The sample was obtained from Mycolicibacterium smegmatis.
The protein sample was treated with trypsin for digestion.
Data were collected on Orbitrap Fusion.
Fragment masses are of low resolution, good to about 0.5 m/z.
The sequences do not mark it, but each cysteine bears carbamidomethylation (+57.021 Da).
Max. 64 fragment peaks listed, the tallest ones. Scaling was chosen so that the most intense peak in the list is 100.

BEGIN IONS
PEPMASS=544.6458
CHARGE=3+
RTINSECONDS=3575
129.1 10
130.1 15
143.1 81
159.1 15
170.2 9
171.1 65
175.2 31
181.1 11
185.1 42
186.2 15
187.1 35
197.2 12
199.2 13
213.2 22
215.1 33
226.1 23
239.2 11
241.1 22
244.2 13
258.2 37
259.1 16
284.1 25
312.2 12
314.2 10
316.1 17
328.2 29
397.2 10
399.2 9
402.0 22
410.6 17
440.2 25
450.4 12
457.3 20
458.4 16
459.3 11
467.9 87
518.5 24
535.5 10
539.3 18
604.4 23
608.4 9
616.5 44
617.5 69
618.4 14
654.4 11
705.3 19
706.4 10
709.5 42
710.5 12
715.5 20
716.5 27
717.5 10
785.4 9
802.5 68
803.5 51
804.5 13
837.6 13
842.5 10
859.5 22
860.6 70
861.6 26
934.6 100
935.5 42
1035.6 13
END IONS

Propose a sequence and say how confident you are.
- AVLVDVTPQGLVQHR 0.98

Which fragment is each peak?
- y1, 175.2
- y2, 312.2
- y3, 440.2
- y4, 539.3
- y6, 709.5
- y7, 837.6
- y8, 934.6
- y8^2, 467.9
- y9, 1035.6
- y9^2, 518.5
- b2, 171.1
- b3, 284.1
- a2, 143.1
- y6 13C, 710.5
- y8 13C, 935.5

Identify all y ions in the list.
y1, y2, y3, y4, y6, y7, y8 and y9.